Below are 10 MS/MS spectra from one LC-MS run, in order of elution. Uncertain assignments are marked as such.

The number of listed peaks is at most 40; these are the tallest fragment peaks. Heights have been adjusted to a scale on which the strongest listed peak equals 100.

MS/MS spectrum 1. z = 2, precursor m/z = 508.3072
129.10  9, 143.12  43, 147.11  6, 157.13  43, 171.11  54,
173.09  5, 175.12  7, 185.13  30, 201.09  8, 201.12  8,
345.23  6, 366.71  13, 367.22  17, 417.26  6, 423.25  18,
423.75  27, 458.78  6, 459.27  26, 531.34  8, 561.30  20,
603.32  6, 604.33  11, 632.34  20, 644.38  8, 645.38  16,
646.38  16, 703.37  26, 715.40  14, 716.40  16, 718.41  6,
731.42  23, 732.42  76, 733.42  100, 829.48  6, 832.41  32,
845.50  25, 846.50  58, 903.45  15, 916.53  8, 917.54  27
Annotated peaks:
y1 +K	147.11
y3 +NR	417.26
y5 +NL	644.38
y6 +S	731.42
b2 +VA	171.11
y1-H2O	129.10
a2	143.12
y5 13C	645.38
y6 13C	732.42
Plausible peptides:
1. VAISNLNRK as its M+1 isotope 0.85

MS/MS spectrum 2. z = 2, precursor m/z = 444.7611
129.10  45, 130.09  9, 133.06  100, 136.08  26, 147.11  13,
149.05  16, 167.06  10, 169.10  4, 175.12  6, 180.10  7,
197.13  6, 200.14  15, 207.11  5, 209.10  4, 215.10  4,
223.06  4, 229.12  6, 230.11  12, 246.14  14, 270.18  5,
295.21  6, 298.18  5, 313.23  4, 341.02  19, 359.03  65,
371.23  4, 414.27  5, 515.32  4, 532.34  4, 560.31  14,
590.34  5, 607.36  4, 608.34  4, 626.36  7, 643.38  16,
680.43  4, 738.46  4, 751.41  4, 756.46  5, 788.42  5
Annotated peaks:
y1 +N	133.06
y2 +I	246.14
b2 +AK	200.14
b3 +L	313.23
b4 +T	414.27
b5 +T	515.32
b6 +Q	643.38
b7 +I	756.46
y2-NH3	229.12
b3-H2O	295.21
b6-NH3	626.36
b7-H2O	738.46
Plausible peptides:
1. AKLTTQIN 0.99

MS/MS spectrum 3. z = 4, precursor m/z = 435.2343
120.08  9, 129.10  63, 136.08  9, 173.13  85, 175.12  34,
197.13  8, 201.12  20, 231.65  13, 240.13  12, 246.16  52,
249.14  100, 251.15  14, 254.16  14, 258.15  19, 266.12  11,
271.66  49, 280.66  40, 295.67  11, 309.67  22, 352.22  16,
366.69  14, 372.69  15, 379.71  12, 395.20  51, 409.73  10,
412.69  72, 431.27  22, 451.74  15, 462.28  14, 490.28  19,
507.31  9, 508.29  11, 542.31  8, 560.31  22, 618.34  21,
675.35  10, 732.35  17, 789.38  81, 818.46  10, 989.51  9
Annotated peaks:
y1 +R	175.12
y2 +A	246.16
y3 +K[Carbamidomethyl]	431.27
y4 +E	560.31
y4²⁺	280.66
y5 +D	675.35
y6 +G	732.35
y6²⁺	366.69
y7 +G	789.38
y7²⁺	395.20
y8²⁺ +L	451.74
y9 +S	989.51
b2 +EK	258.15
b4 +IH	508.29
y4-H2O	542.31
y4-H2O²⁺	271.66
b2-H2O	240.13
b4-H2O	490.28
b5-H2O	618.34
b5-H2O²⁺	309.67
b7-H2O	818.46
b7-H2O²⁺	409.73
IS-CO internal	173.13
IS internal	201.12
IH internal	251.15
HQ internal	266.12
KIHQ internal	507.31
Plausible peptides:
1. EKIHQISLGGDEK[Carbamidomethyl]AR 0.90

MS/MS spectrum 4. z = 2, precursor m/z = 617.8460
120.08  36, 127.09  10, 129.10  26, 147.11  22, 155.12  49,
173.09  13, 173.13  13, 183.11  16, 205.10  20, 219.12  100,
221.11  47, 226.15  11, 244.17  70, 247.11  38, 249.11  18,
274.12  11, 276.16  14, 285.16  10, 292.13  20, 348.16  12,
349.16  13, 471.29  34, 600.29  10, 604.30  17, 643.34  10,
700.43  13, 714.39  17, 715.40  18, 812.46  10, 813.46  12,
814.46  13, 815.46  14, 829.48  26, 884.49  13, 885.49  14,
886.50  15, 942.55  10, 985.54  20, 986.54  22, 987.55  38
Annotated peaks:
y1 +K	147.11
y4 +PLN	471.29
y6 +TK	700.43
y7 +E	829.48
y8 +I	942.55
b2 +FG	205.10
b3 +S	292.13
y1-H2O	129.10
y7-NH3	812.46
b3-H2O	274.12
immonium F	120.08
y7-NH3 13C	813.46
y7-NH3 13C2	814.46
Plausible peptides:
1. FGSIETKPLNK as its M+1 isotope 0.99

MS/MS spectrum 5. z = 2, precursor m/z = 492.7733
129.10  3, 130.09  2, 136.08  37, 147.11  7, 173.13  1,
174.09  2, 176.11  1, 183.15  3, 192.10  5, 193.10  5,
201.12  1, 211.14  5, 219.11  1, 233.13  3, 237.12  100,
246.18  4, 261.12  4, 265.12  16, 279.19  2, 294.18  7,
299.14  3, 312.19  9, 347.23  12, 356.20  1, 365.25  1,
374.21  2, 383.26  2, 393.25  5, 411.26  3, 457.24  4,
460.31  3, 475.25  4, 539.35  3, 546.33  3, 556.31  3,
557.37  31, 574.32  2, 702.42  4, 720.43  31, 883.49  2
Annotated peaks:
y1 +K	147.11
y2 +V	246.18
y3 +T	347.23
y4 +L	460.31
y5 +P	557.37
y5²⁺	279.19
y6 +Y	720.43
y7 +Y	883.49
b2 +TY	265.12
y1-H2O	129.10
y1-NH3	130.09
y5-H2O	539.35
y6-H2O	702.42
a2	237.12
TV-CO internal	173.13
PL-CO internal	183.15
TV internal	201.12
PL internal	211.14
YP-CO internal	233.13
YP internal	261.12
PLT-H2O internal	294.18
PLT internal	312.19
YPL internal	374.21
PLTV internal	411.26
YPLT internal	475.25
immonium Y	136.08
Plausible peptides:
1. TYYPLTVK 0.99

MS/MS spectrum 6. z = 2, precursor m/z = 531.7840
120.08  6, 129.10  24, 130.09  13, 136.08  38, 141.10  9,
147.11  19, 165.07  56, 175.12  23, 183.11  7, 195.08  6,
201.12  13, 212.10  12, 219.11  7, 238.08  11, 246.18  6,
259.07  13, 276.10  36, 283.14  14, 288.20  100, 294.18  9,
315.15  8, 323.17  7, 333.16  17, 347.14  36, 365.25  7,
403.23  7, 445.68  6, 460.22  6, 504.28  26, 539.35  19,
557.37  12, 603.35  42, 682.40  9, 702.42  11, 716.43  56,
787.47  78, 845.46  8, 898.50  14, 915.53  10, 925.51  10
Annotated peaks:
y1 +R	175.12
y2 +L	288.20
y3 +D	403.23
y4 +T	504.28
y5 +V	603.35
y6 +L	716.43
y7 +A	787.47
y8 +Q	915.53
b2 +M[Oxidation]Q	276.10
b3 +A	347.14
b4 +L	460.22
y8-NH3	898.50
b2-CH4SO	212.10
b2-NH3	259.07
b3-CH4SO	283.14
VT-H2O internal	183.11
VT internal	201.12
Plausible peptides:
1. M[Oxidation]QALVTDLR 0.99

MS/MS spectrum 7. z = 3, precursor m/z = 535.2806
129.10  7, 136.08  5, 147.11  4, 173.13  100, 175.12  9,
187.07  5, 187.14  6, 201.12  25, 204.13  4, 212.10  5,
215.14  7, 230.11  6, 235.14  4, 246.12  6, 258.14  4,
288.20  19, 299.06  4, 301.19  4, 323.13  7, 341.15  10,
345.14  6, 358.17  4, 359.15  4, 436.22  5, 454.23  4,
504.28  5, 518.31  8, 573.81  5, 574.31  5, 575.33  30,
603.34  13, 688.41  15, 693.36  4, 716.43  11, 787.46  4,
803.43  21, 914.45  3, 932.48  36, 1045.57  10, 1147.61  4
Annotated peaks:
y1 +R	175.12
y4 +SAK[Carbamidomethyl]	518.31
y5 +G	575.33
y6 +L	688.41
y7 +D	803.43
y8 +E	932.48
y9 +L	1045.57
y10²⁺ +T	573.81
b2 +SL	201.12
y13-H2O²⁺	693.36
a2	173.13
EG internal	187.07
TL-CO internal	187.14
GAT-H2O internal	212.10
TL internal	215.14
GAT internal	230.11
EGAT internal	359.15
y10²⁺ 13C	574.31
Plausible peptides:
1. SLEGATLEDLGSAK[Carbamidomethyl]R 0.70

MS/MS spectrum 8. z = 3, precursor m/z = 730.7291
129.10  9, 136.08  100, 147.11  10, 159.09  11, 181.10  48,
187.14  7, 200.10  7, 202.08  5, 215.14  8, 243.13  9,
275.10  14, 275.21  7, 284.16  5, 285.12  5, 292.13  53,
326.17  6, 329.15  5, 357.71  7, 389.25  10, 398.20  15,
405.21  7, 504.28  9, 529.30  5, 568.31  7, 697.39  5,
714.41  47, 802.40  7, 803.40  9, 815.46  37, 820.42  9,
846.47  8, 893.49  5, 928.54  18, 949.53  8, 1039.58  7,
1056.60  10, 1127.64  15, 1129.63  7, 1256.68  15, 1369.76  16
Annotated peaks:
y1 +K	147.11
y2 +K	275.21
y3 +N	389.25
y4 +D	504.28
y6 +PI	714.41
y6²⁺	357.71
y7 +T	815.46
y8 +I	928.54
y9 +Q	1056.60
y10 +A	1127.64
y11 +E	1256.68
y12 +I	1369.76
y17²⁺	949.53
b2 +YQ	292.13
b3 +L	405.21
b7	820.42
y1-H2O	129.10
y6-NH3	697.39
y9-NH3	1039.58
b2-NH3	275.10
b7-H2O	802.40
TI-CO internal	187.14
AQ internal	200.10
NS internal	202.08
TI internal	215.14
IE internal	243.13
PID internal	326.17
EAQ internal	329.15
PIDNK internal	568.31
immonium Y	136.08
b7-H2O 13C	803.40
Plausible peptides:
1. YQLNSTIIEAQITPIDNKK as its M+1 isotope 0.95

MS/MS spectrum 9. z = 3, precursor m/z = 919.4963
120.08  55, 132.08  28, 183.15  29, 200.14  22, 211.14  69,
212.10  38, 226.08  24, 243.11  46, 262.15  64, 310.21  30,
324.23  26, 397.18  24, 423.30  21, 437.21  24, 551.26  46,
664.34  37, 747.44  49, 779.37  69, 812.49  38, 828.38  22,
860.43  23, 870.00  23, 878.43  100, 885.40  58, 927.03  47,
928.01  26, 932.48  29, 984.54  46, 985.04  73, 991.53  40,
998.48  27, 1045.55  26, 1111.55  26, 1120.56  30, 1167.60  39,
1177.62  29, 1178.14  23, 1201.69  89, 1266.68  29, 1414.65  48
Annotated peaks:
y11	1167.60
y12 +V	1266.68
b2 +IP	211.14
b3 +L	324.23
b4 +V	423.30
y2-H2O	200.14
a2	183.15
immonium F	120.08
Plausible peptides:
1. IPLVFLQNITGFM[Oxidation]VGSK[Carbamidomethyl]YEASGIAK 0.25
2. IPLVFLQNITGFM[Oxidation]VGSKYE[Carbamidomethyl]ASGIAK 0.05
The peaks do not settle the modification site.

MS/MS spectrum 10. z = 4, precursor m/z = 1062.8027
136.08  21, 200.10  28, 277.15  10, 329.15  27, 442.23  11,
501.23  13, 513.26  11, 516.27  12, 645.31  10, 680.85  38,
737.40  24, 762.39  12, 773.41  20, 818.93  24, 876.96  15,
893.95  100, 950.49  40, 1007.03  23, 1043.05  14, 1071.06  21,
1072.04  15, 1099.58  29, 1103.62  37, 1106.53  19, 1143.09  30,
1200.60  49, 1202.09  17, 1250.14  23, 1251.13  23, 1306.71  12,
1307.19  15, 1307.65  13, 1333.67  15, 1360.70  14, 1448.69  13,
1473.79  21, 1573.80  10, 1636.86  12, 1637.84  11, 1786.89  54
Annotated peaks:
y4	516.27
y5 +E	645.31
y6 +K	773.41
y9 +FAD	1106.53
y11 +QV	1333.67
y12 +D	1448.69
y15 +PLQ	1786.89
y15²⁺	893.95
y16²⁺ +L	950.49
y17²⁺ +L	1007.03
y19²⁺ +GA	1071.06
y20²⁺ +G	1099.58
y21²⁺ +S	1143.09
y21³⁺	762.39
y22²⁺ +D	1200.60
y23²⁺ +V	1250.14
b2 +AQ	200.10
b3 +E	329.15
b4 +I	442.23
b5 +A	513.26
b10	1103.62
b12 +PC[Carbamidomethyl]	1360.70
b12²⁺	680.85
b13 +I	1473.79
b13²⁺	737.40
b14 +Y	1636.86
b14²⁺	818.93
IY internal	277.15
immonium Y	136.08
Plausible peptides:
1. AQEIALINHLPC[Carbamidomethyl]IYLVDSGGALLPLQDQVFADKEHFGR 0.75

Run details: The study's record names Legionella pneumophila subsp. pneumophila and Legionella pneumophila subsp. pneumophila str. Philadelphia 1. Endogenous methylcrotonyl-CoA carboxylase from Legionella pneumophila was purified by affinity chromatography and resolved by SDS-PAGE. Excised gel bands were analysed by mass spectrometry to confirm the protein components identified in the cryo-EM structure. Sample details: strain: Philadelphia 1 (ATCC 33152); extract: StrepXT affinity purification, SDS-PAGE gel band. The protein sample was treated with trypsin for digestion. The instrument used was Orbitrap Exploris 240.